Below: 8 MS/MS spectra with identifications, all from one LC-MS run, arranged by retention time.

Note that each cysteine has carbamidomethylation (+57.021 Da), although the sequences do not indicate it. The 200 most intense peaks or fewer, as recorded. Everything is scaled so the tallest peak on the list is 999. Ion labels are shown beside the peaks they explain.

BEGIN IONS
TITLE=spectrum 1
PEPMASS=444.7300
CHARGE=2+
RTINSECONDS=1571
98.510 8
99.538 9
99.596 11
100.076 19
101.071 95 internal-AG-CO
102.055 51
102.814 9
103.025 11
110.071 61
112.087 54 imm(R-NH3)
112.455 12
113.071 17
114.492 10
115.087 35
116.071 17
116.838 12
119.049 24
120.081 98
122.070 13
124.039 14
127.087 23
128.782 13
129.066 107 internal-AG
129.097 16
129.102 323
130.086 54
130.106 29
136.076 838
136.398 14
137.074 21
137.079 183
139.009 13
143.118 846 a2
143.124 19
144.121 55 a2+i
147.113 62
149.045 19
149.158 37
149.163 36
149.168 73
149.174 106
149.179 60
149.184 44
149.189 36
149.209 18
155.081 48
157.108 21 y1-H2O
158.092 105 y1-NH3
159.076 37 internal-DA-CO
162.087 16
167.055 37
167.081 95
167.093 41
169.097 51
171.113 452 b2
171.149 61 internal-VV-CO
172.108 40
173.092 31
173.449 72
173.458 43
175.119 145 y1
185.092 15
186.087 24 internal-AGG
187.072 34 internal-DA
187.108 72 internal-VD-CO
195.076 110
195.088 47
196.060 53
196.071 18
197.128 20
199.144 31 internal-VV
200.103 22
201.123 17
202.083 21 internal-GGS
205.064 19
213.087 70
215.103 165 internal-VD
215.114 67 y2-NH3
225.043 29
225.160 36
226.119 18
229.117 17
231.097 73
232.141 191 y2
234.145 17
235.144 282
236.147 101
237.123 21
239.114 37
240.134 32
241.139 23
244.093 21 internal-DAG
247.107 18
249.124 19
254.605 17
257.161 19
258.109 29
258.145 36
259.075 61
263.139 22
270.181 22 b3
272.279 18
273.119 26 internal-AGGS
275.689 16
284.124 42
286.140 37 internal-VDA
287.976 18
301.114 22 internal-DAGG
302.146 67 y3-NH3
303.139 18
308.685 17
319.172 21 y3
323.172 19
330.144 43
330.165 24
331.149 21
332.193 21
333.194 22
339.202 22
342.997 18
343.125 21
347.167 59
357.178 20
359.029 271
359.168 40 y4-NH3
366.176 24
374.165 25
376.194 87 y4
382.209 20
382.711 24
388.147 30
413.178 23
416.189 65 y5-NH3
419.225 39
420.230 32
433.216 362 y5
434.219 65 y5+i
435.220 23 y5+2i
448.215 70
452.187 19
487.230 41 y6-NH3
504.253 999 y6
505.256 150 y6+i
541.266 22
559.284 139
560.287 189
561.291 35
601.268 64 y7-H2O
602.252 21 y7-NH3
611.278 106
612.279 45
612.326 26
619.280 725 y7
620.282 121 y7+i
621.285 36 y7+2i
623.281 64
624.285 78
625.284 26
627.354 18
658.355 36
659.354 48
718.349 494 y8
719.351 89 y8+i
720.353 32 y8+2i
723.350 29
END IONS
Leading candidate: AVVDAGGSGR, probability 99%
Chemical formula: C35H61N13O14
Calculated mass: 887.4461 Da
Backbone bonds with an ion: 8 of 9

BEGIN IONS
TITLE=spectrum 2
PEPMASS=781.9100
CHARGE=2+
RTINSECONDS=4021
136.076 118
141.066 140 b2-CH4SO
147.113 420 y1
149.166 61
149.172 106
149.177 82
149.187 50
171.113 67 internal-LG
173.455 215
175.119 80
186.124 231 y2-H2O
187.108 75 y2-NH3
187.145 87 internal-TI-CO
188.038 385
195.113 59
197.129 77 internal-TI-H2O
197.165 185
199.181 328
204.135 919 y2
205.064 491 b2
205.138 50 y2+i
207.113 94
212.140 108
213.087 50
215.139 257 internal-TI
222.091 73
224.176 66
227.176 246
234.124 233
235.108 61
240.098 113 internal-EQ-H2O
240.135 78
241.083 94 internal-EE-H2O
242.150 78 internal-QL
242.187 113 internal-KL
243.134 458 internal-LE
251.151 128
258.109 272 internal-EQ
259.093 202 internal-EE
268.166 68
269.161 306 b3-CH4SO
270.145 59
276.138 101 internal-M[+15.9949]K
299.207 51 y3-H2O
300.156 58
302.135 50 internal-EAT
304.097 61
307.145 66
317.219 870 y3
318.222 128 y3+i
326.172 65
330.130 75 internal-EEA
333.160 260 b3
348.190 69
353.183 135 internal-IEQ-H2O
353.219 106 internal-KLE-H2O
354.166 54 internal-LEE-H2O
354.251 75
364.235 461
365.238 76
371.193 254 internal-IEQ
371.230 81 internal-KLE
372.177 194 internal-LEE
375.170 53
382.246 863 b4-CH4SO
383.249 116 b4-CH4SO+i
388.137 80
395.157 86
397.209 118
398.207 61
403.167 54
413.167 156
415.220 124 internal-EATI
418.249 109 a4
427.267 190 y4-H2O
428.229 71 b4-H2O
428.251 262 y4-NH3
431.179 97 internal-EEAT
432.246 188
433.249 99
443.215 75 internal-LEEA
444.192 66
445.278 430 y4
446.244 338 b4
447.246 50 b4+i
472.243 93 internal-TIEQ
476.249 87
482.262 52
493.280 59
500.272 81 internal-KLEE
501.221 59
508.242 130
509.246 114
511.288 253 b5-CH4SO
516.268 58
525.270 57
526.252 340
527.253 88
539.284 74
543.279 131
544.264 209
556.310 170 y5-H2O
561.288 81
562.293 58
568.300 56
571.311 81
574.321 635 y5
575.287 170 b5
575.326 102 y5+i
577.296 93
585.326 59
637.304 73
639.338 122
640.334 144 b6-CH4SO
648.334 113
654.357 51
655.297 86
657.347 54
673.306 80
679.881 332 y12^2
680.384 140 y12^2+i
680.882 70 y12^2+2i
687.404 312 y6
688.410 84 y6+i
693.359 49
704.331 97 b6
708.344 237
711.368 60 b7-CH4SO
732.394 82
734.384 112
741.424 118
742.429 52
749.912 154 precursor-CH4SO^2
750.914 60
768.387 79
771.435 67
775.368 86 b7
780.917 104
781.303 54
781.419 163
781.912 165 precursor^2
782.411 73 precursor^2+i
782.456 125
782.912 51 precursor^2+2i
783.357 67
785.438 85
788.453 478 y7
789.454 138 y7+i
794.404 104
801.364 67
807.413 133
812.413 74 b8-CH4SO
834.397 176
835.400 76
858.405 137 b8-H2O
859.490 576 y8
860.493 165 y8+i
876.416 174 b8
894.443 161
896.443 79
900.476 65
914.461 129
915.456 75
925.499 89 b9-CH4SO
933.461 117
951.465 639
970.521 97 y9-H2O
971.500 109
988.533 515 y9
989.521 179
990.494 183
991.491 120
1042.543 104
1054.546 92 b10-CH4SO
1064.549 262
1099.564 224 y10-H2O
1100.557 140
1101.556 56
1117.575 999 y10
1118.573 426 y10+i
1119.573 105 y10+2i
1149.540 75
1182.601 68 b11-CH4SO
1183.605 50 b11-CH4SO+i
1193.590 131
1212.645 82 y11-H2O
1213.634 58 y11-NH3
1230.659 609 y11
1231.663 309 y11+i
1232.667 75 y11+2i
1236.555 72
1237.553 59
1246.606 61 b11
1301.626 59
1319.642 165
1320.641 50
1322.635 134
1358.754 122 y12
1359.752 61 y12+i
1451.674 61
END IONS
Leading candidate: GM[+15.9949]KLEEATIEQLGK, probability 99%
Chemical formula: C66H115N17O24S
Calculated mass: 1561.8022 Da
Backbone bonds with an ion: 12 of 13
Looks chimeric with: IIVNMGVGEATQNSK [z=2] - b2 227.176, y3 348.190, y4 476.249, y5 577.296, y6 648.334, y8 834.397, y9 933.461

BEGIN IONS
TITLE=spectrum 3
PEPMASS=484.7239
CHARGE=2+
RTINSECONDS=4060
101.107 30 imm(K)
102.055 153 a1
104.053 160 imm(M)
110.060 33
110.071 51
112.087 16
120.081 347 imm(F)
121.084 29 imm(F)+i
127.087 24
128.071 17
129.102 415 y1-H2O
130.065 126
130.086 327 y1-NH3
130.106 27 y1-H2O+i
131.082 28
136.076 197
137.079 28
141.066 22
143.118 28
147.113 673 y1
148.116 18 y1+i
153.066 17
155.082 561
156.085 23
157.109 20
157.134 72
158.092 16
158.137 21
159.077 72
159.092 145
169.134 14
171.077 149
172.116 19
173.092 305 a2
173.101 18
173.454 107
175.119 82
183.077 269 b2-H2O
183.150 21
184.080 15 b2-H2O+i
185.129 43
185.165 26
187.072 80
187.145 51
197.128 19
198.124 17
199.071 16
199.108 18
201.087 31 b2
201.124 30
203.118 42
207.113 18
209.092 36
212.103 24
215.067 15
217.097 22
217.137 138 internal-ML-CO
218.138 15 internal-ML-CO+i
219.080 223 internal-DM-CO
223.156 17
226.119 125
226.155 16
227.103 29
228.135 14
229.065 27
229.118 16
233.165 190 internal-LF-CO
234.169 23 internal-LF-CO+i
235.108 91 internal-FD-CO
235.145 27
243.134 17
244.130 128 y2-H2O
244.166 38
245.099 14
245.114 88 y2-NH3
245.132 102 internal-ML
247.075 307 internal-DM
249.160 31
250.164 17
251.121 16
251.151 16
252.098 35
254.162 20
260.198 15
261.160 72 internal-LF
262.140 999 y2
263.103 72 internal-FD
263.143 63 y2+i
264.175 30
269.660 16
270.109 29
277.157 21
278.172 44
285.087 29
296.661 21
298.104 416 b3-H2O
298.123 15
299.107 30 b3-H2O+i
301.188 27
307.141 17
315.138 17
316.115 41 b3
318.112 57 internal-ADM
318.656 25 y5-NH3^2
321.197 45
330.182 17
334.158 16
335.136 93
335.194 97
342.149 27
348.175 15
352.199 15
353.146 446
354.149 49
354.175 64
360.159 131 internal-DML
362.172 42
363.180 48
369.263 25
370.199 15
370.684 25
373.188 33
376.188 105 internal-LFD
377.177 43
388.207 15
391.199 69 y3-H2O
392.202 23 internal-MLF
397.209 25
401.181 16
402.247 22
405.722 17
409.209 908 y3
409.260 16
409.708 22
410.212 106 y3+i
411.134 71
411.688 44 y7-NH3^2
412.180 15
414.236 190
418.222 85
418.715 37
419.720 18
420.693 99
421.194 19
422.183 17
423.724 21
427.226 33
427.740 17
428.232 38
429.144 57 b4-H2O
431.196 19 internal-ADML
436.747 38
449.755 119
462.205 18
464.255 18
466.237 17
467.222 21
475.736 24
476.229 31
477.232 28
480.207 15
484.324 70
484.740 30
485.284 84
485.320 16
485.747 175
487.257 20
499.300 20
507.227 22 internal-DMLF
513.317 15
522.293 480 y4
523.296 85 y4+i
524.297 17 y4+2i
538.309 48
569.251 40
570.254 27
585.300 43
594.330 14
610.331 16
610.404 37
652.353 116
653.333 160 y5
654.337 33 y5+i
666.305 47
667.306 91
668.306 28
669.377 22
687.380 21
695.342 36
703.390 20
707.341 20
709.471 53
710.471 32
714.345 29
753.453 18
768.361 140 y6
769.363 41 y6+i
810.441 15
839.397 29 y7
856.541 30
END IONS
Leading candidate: EADMLFDK, probability 99%
Chemical formula: C42H65N9O15S
Calculated mass: 967.4321 Da
Backbone bonds with an ion: 7 of 7
Looks chimeric with: DALPFSCR [z=2] - y1 175.119, b2 187.072, b4 397.209, y3 422.183, y4 569.251, y5 666.305

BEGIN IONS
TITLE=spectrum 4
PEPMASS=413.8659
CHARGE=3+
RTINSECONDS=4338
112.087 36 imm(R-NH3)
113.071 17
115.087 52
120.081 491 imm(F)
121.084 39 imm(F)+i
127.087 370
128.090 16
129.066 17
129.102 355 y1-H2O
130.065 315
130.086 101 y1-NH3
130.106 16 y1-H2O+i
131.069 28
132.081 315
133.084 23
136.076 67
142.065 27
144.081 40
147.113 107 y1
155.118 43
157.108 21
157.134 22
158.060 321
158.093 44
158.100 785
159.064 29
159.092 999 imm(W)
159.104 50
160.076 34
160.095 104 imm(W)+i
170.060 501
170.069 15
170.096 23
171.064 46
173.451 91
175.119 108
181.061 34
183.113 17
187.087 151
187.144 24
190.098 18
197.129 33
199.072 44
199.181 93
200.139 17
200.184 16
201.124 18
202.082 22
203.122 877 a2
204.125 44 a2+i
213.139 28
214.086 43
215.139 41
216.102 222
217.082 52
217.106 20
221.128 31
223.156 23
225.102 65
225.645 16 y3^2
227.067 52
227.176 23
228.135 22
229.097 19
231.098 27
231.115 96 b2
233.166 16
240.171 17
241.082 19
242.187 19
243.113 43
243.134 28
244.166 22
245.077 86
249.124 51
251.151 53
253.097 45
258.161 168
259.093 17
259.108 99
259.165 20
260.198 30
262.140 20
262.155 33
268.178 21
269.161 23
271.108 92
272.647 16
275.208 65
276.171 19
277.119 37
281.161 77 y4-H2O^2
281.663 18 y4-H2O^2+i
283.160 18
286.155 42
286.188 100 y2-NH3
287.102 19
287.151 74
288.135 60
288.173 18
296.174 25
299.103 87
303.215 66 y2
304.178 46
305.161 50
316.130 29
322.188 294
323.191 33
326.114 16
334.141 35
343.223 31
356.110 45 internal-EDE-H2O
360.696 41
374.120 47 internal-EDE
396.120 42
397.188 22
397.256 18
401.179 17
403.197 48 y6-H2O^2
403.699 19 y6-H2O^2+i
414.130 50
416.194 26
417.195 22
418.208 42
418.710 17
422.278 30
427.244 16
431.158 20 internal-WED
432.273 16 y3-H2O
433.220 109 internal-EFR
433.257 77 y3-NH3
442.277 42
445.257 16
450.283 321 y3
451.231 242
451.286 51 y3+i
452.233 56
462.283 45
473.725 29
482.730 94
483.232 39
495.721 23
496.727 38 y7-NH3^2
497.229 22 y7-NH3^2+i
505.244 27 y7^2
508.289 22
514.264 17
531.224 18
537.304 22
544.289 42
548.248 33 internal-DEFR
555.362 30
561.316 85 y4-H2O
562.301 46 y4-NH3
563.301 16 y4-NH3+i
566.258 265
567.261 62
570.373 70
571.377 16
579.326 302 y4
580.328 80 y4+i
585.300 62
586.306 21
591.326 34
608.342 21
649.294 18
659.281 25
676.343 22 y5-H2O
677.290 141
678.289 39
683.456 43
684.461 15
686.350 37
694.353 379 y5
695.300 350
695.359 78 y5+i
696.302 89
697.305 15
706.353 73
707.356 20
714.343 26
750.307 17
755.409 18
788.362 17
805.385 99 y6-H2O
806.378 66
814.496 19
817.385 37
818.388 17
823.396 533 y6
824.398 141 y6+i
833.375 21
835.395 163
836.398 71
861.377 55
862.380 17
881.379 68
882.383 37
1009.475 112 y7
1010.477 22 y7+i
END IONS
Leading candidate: MVWEDEFRK, probability 99%
Chemical formula: C56H82N14O16S
Calculated mass: 1238.5754 Da
Backbone bonds with an ion: 7 of 8
Looks chimeric with: IIEEFADFKK [z=3] - b2 227.176, y2 275.208, y3 422.278, y4 537.304, y5 608.342, y6 755.409

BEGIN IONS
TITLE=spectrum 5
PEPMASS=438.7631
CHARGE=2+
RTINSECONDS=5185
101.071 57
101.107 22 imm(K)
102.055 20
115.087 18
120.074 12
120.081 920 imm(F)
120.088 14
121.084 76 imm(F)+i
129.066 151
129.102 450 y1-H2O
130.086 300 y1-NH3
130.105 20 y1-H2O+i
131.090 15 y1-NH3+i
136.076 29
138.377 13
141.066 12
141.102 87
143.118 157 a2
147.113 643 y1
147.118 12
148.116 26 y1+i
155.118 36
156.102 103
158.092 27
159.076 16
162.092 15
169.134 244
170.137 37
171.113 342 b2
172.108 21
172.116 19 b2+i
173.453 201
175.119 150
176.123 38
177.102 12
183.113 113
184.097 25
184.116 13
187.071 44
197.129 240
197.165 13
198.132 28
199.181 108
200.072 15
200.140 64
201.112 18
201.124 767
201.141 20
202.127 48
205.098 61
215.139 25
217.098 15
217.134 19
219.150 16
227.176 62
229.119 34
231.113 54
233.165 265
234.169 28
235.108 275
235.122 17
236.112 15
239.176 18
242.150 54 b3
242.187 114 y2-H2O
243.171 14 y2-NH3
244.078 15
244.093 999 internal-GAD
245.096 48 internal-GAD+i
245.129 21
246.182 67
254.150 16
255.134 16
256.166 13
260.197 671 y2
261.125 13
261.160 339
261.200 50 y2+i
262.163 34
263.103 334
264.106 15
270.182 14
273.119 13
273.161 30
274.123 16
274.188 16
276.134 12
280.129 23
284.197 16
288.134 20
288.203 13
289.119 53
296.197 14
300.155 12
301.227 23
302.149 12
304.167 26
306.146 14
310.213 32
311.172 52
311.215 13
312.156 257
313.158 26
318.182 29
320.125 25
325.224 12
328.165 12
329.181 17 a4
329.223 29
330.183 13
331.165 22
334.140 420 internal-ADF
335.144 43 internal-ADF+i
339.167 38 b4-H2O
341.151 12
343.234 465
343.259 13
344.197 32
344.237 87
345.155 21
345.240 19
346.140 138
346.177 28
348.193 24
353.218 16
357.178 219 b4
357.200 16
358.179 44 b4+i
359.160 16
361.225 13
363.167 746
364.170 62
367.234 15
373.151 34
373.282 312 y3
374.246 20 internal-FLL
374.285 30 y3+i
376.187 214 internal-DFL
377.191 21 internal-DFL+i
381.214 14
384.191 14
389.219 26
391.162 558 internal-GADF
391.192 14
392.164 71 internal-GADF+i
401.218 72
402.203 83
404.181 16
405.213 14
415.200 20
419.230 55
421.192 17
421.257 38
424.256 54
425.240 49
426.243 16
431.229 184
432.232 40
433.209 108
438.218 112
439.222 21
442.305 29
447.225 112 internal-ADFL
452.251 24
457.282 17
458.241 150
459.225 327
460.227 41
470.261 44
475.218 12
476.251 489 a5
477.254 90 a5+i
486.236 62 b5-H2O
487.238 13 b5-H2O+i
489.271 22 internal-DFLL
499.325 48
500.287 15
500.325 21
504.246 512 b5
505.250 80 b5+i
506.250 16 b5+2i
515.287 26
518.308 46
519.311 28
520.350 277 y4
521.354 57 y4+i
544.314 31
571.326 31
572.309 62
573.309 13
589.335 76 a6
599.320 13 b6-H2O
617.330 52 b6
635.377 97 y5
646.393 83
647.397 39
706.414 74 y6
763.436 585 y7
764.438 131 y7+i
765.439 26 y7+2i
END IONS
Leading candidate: IGADFLLK, probability 99%
Chemical formula: C42H69N9O11
Calculated mass: 875.5117 Da
Backbone bonds with an ion: 7 of 7

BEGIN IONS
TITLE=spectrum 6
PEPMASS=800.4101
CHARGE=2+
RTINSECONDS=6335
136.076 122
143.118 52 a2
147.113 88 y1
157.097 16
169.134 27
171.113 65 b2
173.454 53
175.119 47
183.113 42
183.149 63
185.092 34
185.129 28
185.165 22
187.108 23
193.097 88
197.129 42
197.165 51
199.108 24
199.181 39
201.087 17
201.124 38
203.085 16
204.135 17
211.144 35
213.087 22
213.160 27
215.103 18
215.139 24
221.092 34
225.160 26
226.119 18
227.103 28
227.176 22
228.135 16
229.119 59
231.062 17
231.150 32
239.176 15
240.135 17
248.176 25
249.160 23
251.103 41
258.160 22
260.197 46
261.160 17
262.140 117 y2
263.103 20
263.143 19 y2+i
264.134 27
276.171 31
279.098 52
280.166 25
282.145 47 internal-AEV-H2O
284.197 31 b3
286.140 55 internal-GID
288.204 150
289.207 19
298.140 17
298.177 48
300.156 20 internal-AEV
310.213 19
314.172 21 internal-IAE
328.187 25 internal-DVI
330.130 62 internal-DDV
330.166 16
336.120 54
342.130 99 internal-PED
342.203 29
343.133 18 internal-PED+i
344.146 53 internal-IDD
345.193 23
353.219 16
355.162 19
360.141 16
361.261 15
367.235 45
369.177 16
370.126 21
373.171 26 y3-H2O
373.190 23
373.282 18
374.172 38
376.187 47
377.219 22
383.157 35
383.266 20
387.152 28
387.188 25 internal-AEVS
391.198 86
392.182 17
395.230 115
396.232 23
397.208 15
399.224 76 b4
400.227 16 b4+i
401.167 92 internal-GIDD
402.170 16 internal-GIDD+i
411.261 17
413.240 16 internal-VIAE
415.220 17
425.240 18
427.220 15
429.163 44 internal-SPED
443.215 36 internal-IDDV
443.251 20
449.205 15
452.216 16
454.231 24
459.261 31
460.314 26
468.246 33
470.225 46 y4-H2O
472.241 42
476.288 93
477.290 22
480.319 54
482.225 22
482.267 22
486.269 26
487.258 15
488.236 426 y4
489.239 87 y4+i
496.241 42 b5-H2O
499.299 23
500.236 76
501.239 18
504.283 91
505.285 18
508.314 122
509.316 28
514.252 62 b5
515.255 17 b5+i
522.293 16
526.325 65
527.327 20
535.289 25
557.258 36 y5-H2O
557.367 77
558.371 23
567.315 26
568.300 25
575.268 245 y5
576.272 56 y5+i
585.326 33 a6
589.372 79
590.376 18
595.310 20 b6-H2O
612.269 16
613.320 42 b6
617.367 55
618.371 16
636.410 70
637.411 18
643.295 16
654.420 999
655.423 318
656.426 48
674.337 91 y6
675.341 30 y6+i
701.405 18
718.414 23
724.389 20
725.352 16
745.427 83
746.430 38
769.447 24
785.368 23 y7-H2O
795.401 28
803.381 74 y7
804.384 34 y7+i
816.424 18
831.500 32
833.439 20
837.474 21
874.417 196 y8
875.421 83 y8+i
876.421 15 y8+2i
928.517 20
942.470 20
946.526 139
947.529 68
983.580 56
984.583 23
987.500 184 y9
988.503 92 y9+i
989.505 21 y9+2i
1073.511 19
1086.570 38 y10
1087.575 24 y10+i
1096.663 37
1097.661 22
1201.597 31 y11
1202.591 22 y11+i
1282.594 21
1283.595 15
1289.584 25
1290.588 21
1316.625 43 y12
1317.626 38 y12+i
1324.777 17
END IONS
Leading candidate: LGIDDVIAEVSPEDK, probability 99%
Chemical formula: C69H114N16O27
Calculated mass: 1598.8039 Da
Backbone bonds with an ion: 12 of 14
Looks chimeric with: KFDIITLDPPSLIK [z=2] - y2 260.197, b2 276.171, y3 373.282, b3 391.198, y4 460.314, b4 504.283, y5 557.367, b5 617.367, y6 654.420, b6 718.414, y7 769.447, b7 831.500, b8 946.526, y9 983.580, y10 1096.663, y12 1324.777

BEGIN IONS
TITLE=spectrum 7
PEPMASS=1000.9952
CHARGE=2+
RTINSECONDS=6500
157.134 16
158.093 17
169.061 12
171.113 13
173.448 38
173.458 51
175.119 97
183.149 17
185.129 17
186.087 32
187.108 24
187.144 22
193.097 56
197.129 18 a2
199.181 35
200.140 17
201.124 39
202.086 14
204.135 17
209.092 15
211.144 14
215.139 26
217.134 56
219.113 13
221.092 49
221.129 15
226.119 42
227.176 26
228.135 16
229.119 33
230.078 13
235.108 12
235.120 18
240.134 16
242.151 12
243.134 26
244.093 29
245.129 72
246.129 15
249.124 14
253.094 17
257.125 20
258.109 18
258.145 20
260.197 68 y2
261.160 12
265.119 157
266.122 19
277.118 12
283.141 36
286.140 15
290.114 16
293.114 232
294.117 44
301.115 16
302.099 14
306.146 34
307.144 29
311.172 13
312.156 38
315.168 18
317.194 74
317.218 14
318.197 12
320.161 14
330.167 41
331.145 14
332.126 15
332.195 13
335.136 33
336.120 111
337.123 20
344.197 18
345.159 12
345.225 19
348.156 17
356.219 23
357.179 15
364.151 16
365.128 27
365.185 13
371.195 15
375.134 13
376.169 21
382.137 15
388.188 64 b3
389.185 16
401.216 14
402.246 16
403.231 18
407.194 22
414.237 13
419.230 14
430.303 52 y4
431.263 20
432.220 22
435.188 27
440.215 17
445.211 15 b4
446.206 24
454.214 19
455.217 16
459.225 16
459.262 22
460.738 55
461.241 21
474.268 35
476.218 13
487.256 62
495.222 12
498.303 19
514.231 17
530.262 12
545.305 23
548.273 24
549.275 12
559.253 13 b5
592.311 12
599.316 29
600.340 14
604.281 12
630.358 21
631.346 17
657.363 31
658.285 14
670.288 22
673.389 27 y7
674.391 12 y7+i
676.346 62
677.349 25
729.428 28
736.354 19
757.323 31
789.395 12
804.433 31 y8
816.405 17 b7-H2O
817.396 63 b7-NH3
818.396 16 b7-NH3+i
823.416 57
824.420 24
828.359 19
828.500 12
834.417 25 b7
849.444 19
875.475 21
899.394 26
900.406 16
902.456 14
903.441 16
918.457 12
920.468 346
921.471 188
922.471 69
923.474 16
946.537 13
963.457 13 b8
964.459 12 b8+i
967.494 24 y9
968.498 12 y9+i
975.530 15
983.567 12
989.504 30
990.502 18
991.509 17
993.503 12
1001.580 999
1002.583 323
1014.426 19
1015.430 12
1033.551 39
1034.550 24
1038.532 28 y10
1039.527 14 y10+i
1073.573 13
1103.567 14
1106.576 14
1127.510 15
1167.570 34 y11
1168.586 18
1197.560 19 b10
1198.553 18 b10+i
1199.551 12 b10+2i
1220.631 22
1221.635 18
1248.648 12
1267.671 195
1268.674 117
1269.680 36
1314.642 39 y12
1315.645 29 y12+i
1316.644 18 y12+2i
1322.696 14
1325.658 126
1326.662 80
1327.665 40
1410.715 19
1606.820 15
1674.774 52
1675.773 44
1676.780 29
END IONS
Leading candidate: [-17.0265]-QLYGNKFEAYMGADGILK, probability 90%
Chemical formula: C92H137N21O27S
Calculated mass: 1999.9713 Da
Backbone bonds with an ion: 11 of 17

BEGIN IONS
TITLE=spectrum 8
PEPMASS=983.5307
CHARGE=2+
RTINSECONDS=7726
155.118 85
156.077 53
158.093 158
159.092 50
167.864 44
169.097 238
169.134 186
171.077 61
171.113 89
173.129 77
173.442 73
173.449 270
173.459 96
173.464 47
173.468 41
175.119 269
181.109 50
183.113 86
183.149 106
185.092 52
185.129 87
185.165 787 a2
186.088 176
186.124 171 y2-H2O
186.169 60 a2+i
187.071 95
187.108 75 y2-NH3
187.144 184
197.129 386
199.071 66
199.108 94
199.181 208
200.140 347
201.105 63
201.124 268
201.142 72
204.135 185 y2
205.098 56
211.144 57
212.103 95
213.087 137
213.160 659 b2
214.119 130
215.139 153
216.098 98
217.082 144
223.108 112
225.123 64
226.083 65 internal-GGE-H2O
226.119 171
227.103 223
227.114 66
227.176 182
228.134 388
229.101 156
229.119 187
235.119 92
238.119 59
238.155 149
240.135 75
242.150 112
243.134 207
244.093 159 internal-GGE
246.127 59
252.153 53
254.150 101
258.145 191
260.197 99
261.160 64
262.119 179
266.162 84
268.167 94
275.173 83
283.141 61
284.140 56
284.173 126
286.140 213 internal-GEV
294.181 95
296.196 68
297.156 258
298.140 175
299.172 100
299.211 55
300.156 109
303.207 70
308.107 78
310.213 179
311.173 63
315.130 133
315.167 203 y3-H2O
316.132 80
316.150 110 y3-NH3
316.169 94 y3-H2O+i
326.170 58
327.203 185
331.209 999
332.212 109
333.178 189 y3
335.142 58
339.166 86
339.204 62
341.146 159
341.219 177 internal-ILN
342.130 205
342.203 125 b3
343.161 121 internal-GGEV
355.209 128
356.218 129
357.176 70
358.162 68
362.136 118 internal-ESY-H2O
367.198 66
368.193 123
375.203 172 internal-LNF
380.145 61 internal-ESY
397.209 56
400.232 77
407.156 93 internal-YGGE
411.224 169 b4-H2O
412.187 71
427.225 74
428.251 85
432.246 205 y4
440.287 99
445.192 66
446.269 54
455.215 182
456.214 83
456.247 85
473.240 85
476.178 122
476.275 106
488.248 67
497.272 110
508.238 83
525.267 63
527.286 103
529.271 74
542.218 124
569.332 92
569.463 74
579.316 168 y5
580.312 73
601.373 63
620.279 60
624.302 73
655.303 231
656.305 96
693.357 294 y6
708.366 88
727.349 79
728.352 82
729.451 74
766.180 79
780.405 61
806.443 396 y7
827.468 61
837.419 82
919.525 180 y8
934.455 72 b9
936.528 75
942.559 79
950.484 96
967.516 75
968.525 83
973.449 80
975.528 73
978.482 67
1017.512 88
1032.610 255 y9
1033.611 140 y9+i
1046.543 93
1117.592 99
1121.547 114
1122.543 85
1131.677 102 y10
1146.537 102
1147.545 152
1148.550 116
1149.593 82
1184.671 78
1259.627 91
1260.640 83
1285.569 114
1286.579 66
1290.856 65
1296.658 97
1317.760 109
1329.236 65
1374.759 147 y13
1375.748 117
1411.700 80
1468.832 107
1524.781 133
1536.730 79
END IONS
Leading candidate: IVESYGGEVIILNFVEGK, probability 99%
Chemical formula: C91H144N20O28
Calculated mass: 1965.0459 Da
Backbone bonds with an ion: 12 of 17

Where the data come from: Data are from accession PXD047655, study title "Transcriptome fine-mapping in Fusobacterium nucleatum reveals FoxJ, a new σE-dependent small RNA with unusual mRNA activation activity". The specimen is from Fusobacterium nucleatum subsp. nucleatum ATCC 23726. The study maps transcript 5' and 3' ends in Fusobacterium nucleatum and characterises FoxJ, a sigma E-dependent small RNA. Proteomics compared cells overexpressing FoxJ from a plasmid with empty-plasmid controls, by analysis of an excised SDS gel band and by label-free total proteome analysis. The protease used was trypsin. Peptides were fragmented with HCD and the spectra were recorded on Orbitrap Fusion.